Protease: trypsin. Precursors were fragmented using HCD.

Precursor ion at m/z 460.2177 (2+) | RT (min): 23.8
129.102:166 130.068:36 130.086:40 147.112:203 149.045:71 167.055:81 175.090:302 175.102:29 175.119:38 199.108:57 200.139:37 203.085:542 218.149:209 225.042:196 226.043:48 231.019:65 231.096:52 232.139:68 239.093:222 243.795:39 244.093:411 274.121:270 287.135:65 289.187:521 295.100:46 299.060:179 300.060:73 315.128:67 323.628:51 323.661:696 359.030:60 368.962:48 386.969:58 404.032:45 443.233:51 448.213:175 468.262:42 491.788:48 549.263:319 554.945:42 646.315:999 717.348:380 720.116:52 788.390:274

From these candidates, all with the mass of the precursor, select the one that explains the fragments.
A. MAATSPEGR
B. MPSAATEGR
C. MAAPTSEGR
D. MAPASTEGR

The answer is C. The b and y ion matches total 8 for A, 3 for B, 10 for C and 6 for D.

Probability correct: 99%
Peaks accounted for:
175.119 → y1
232.139 → y2
448.213 → y4
549.263 → y5
646.315 → y6
323.661 → y6++
717.348 → y7
788.390 → y8
203.085 → b2
274.121 → b3
175.090 → a2
199.108 → internal PT